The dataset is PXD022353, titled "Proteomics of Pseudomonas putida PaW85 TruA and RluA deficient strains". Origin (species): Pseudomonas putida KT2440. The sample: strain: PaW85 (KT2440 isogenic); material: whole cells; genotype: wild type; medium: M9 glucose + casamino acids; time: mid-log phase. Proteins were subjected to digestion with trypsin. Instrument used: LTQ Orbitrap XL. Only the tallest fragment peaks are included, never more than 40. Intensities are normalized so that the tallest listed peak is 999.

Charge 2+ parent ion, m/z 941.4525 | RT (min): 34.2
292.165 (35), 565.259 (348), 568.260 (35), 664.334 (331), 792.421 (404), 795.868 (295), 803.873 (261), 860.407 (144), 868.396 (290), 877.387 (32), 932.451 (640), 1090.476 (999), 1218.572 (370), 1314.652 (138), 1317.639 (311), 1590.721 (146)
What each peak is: 1090.476 [y9], 932.451 [precursor-H2O 2+], 792.421 [b7], 1218.572 [y10], 565.259 [b5], 664.334 [b6], 1317.639 [y11], 795.868 [y14 2+], 868.396 [b15 2+], 803.873 [b14 2+], 1590.721 [y14], 292.165 [b2], 568.260 [y4]
Rank 1: YKGTDVKPSSNHYEEK (prob. 0.90)
Mods: none
Formula: C82H124N22O29
Theoretical neutral mass: 1880.8905 Da
Precursor mass error: -0.0 ppm
Cleavages seen: 7 of 15
From protein: GTP pyrophosphokinase (relA, Q88MB8)
Location: 368-383
Taxon: Pseudomonas putida
Observed mass: 1880.890 Da